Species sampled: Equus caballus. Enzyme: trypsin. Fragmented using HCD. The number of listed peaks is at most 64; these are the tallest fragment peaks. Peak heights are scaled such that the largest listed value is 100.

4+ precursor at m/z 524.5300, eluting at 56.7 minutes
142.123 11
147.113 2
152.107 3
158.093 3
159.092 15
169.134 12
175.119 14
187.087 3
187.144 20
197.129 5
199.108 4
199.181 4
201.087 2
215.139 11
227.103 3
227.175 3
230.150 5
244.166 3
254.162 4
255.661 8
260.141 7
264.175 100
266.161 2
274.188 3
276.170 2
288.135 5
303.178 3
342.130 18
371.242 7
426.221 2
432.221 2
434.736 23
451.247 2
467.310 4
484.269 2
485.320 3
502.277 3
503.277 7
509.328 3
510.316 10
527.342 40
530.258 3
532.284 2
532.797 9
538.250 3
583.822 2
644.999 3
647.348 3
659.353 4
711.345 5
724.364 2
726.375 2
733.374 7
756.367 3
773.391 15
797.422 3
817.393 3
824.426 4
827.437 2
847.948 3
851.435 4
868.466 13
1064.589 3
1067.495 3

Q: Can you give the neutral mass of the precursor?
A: 2094.091 Da, i.e. (m/z − 1.00728) × 4.

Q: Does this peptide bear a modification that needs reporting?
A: No reportable modification.

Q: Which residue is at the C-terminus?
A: The residue is arginine (R).

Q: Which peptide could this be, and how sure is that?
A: ITWTKGDQTPVPEDPRVR, high

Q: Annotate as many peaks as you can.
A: y1-NH3 158.093; immonium W 159.092; y1 175.119; a2 187.144; b2-H2O 197.129; int(TP) 199.108; b2 215.139; int(PE) 227.103; int(TK) 230.150; int(PR) 254.162; y4-NH3++ 255.661; int(TW-CO) 260.141; y4++ 264.175; y2 274.188; int(TW) 288.135; int(PED) 342.130; y7-NH3++ 426.221; y7++ 434.736; y8++ 484.269; y4-H2O 509.328; y4-NH3 510.316; y4 527.342; y9++ 532.797; int(PVPED) 538.250; y11++ 647.348; y13-H2O++ 724.364; y13++ 733.374; y14++ 797.422; y15++ 847.948; y7-NH3 851.435; y7 868.466; y9 1064.589